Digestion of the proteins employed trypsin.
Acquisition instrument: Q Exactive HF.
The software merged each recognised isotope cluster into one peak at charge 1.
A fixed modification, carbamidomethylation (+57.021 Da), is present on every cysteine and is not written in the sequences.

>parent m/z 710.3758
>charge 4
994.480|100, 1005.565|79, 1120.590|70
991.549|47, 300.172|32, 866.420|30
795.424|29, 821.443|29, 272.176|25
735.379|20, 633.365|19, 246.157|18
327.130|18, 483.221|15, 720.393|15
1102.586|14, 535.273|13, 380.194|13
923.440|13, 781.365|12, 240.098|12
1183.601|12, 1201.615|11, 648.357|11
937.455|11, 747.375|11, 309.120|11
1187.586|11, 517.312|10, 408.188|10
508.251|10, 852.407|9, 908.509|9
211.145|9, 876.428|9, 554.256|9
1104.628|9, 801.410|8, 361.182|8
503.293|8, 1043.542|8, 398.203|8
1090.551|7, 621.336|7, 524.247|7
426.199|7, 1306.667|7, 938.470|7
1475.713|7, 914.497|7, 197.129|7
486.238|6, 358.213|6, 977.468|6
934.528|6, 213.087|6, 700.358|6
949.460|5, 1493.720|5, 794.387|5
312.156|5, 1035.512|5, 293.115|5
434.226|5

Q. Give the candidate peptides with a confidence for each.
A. STGGTKPATLETGYEIQVPLFITTGEK
Certainty: confident, 99%

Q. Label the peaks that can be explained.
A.
* 358.213 = int(PLF)
* 434.226 = y4
* 503.293 = y9 2+
* 535.273 = y5
* 648.357 = y6
* 700.358 = b8
* 795.424 = y7
* 801.410 = b9
* 908.509 = y8
* 914.497 = b10
* 1005.565 = y9
* 1043.542 = b11
* 1104.628 = y10
* 1183.601 = b13-H2O
* 1201.615 = b13
* 1475.713 = b15-H2O
* 1493.720 = b15

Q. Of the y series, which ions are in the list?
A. y4, y5, y6, y7, y8, y9 and y10.

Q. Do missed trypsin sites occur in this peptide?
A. No, none.

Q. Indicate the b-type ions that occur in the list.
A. b8, b9, b10, b11, b13 and b15.

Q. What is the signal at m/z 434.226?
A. m/z 434.226 is labelled y4, which refers to the last 4 residues (TGEK), charge 1+.